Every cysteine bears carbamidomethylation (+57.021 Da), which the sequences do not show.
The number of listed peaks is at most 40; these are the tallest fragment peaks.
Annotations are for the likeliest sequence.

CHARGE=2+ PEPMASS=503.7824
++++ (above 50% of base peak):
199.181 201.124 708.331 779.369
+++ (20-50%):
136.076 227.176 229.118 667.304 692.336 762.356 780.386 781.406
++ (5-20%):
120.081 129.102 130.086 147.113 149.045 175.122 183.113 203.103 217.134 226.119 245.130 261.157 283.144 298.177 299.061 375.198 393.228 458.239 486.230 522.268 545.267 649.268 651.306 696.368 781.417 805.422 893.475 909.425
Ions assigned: -
Peptide: no reliable match

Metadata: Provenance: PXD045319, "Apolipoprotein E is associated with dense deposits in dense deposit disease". The sample was sourced from Homo sapiens. The sample: material: laser-microdissected glomeruli (FFPE kidney biopsy). The enzyme used for digestion was trypsin.